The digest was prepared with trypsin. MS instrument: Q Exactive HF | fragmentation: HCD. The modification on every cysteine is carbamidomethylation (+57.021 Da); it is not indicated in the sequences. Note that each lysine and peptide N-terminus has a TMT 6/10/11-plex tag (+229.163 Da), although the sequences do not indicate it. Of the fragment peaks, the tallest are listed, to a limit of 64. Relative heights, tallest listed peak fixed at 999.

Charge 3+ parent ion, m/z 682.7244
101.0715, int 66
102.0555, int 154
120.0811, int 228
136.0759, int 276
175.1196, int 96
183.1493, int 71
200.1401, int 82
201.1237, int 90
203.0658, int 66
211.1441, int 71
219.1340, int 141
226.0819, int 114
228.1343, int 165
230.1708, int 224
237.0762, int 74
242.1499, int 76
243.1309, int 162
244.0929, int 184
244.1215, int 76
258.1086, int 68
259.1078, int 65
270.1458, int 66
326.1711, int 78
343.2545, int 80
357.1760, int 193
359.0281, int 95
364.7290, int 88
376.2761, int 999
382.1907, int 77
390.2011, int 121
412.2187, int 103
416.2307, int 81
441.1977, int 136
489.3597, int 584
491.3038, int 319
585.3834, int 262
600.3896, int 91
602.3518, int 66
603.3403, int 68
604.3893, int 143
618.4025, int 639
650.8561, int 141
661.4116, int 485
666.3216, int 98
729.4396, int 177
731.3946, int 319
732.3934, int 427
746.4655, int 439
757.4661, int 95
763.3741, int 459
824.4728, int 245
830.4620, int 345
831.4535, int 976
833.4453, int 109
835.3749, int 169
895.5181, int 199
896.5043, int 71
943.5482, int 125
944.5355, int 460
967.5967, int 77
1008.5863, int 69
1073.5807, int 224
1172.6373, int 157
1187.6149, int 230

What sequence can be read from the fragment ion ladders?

The neutral mass is 2045.151 Da for the 3+ precursor at m/z 682.7244.

y ions: C-terminus first, starting mass water plus a proton (19.018):
y1 376.2761: +357.2583 = K(+229.16)
y2 489.3597: +113.0836 = L/I
y3 618.4025: +129.0428 = E
y4 746.4655: +128.0630 = Q
What is left from the last y ion to MH+: 1299.69 = a gap that this step does not resolve

The b ladder begins at 1.007 (a proton) and is read from the N-terminus:
b1 343.2545: +342.2472 = L/I with the terminal +229.16
b3 603.3403: +260.0858 = tentatively E + M, order unknown
b4 732.3934: +129.0531 = E
b5 831.4535: +99.0601 = V
b6 944.5355: +113.0820 = L/I
b7 1073.5807: +129.0452 = E
b8 1187.6149: +114.0342 = N

Between the cleavages of b 1187.6149 and y 746.4655, by the precursor mass: 113.09 = L/I

Combined: L[gap 260.0858]EVLENLQELK. These steps give only the mass of each gap. Read L as L or I.

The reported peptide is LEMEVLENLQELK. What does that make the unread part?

- EM: calculated 260.083, observed 260.0858
The peptide's calculated mass is 2045.148 Da.

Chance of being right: 99%
Fragment matches:
ion	m/z
y1+	376.2761
y2+	489.3597
y3+	618.4025
y4+	746.4655
b1+	343.2545
b3+	603.3403
b4+	732.3934
b5+	831.4535
b6+	944.5355
b7+	1073.5807
b8+	1187.6149
y3-H2O+	600.3896
y4-NH3+	729.4396
y4-H2O++	364.7290
internal NL-CO	200.1401
internal EN-H2O	226.0819
internal NL	228.1343
internal LQ	242.1499
internal EN	244.0929
internal QE	258.1086
internal LEN	357.1760
immonium Q	101.0715
immonium E	102.0555
intact tag	230.1708